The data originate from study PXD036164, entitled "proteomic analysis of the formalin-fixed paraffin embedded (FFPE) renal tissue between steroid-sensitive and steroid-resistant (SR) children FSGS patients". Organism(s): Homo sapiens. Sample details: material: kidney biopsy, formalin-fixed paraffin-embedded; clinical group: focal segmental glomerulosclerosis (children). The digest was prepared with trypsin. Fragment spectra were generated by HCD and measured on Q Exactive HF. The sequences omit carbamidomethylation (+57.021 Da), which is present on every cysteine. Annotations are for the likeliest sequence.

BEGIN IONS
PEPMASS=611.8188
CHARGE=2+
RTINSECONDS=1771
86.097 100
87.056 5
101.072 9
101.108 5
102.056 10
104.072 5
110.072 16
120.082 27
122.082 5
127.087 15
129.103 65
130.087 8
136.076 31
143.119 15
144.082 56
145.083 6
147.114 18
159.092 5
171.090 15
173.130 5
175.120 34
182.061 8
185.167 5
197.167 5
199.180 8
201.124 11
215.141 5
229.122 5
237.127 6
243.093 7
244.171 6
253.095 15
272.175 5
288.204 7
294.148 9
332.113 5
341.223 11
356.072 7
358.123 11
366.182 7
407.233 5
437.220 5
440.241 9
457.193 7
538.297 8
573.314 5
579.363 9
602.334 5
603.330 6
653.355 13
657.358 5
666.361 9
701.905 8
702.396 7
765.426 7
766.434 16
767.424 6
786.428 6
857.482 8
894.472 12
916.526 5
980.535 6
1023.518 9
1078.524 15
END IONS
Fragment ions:
ion	m/z
y1	175.12
y4	440.24
y6	653.36
y7	766.43
y9	980.54
b2	243.09
b3	358.12
b4	457.19
y10-17	1078.52
immonium L/I	86.10
immonium N	87.06
immonium H	110.07
Potential peptides:
* (fo)-VDDVINVAGHR | 85%
PTMs: formylation on the N-terminus
Elemental formula: C51H83N17O18
Precursor mass error: +10.5 ppm
Explained intensity: 30%
Bond coverage: 6 of 10
Protein: Acyl-CoA synthetase short-chain family member 3, mitochondrial (ACSS3, Q9H6R3)
Position in protein: 555-565